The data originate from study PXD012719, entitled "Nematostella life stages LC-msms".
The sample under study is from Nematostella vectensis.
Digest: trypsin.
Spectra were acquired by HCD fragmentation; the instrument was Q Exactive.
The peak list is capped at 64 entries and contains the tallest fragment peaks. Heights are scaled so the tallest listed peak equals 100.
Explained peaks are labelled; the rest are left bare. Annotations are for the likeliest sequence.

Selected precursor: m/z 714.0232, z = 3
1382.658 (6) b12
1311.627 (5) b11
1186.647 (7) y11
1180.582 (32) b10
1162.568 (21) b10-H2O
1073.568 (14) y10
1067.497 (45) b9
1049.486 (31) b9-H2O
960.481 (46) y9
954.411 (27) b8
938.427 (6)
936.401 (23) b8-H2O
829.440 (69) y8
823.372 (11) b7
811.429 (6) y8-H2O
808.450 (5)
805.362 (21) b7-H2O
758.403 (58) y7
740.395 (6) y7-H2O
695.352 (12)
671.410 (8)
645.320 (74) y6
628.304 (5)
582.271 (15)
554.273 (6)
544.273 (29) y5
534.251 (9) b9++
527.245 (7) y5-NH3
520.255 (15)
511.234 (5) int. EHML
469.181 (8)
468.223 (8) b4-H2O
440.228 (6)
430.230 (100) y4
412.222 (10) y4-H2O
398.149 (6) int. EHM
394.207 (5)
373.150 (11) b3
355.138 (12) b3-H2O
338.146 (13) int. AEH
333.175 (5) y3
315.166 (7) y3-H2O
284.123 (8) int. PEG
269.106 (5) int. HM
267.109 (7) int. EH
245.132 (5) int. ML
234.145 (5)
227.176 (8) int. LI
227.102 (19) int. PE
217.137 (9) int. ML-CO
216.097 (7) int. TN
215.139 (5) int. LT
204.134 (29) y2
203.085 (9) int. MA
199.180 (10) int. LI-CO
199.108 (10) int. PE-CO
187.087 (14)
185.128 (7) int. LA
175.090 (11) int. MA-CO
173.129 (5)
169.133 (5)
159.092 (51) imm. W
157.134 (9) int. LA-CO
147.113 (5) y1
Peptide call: EGWLAEHMLIMALTNPEGK
Confidence: confident, 99%
PTMs: none
Formula: C95H150N24O28S2
Precursor error: -0.7 ppm
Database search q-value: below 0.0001
Organism: Nematostella vectensis
Observed mass: 2139.048 Da
Order not shown by the fragments: E1-W3, L4-H7